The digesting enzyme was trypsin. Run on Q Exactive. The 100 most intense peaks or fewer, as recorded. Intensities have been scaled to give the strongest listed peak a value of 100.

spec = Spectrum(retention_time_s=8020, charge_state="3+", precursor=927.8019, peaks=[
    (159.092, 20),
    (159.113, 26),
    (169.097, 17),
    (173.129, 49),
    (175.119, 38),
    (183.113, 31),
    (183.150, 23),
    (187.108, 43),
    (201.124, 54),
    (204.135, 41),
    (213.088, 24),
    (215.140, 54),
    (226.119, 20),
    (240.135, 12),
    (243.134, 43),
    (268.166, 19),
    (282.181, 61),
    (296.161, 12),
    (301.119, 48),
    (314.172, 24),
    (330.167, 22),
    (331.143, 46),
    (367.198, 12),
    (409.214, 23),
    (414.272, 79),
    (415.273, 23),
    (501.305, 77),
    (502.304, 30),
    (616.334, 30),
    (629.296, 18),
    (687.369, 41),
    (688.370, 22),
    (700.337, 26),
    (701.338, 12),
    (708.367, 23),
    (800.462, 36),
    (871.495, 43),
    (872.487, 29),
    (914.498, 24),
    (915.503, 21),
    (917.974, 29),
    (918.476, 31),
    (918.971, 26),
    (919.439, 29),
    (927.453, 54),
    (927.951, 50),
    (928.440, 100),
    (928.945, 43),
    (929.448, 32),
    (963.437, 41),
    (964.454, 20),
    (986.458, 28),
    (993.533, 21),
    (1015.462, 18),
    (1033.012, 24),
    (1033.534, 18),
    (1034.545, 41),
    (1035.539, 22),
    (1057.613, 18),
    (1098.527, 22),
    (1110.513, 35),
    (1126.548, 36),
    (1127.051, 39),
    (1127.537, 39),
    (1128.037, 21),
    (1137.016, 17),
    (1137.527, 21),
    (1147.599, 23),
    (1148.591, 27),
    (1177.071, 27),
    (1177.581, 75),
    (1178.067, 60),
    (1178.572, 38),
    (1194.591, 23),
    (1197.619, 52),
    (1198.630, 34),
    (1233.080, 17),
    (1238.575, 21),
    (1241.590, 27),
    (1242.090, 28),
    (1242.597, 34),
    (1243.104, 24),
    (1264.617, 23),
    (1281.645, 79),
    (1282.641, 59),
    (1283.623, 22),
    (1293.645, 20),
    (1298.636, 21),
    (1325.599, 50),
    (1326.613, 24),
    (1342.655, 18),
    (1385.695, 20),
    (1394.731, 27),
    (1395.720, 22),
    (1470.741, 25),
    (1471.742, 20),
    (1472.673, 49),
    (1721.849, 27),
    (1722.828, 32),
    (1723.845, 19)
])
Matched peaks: y3²⁺ = 159.113 | b2-H2O = 169.097 | b2 = 187.108 | y2 = 204.135 | internal-PLG = 268.166 | b3-H2O = 282.181 | internal-SLE = 330.167 | y4 = 414.272 | y4 13C = 415.273 | y5 = 501.305 | y5 13C = 502.304 | y6 = 616.334 | y7 = 687.369 | y7 13C = 688.370 | b7-H2O = 700.337 | b7-H2O 13C = 701.338 | y8 = 800.462 | y9 = 871.495 | y17²⁺ = 917.974 | y17²⁺ 13C = 918.476 | y17²⁺ 13C2 = 918.971 | y10 = 1034.545 | y10 13C = 1035.539 | y21²⁺ = 1126.548 | y21²⁺ 13C = 1127.051 | y22²⁺ = 1177.071 | y11 = 1197.619 | y11 13C = 1198.630 | b23²⁺ = 1233.080 | y23²⁺ = 1241.590 | y23²⁺ 13C = 1242.090 | y23²⁺ 13C2 = 1242.597 | y23²⁺ 13C3 = 1243.104 | b13-H2O = 1293.645 | y13 = 1470.741 | y13 13C = 1471.742 | y16 = 1721.849
Assignment: VSLETGMTQLGGHC[Carbamidomethyl]IYYALADSPLGK [very strong]
Modifications: carbamidomethylation on C14; Elemental formula: C122H193N31O39S2; Mass error: +11.7 ppm; Cleavages seen: 17 of 25; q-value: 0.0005; Measured neutral mass: 2780.384 Da; Stretches of unproven order: V1-S2, G6-Q9, G11-H13, C14-I15, G25-K26